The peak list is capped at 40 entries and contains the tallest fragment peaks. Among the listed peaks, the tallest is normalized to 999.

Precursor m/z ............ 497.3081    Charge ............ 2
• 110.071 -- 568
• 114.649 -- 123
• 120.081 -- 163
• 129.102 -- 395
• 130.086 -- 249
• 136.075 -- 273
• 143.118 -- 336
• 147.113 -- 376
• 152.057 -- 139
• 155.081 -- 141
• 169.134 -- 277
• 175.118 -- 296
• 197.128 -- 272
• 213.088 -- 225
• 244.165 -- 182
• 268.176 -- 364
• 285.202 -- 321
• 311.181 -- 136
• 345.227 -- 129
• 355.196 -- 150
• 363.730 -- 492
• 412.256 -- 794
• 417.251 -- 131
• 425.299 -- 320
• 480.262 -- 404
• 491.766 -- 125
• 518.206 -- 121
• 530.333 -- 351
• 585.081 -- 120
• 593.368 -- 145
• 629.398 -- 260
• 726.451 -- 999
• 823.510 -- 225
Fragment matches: 726.451 y6, 412.256 y7²⁺, 363.730 y6²⁺, 530.333 y4, 143.118 a2, 175.118 y1, 169.134 int PV-CO, 197.128 int PV, 629.398 y5, 823.510 y7, 417.251 y3
Possible sequences: {"GLPPVIIER": "almost certain"}
Modified residues: none
Molecular formula: C46H80N12O12
Backbone bonds with an ion: 6 of 8
Organism: Cupriavidus metallidurans
Measured neutral mass: 992.602 Da

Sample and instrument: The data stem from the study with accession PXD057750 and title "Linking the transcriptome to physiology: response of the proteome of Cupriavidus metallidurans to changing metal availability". Sample: Cupriavidus metallidurans CH34. The sample: medium: Tris-buffered mineral salt medium with sodium gluconate. enzyme=trypsin. Instrument and fragmentation method: Orbitrap Exploris 480, HCD.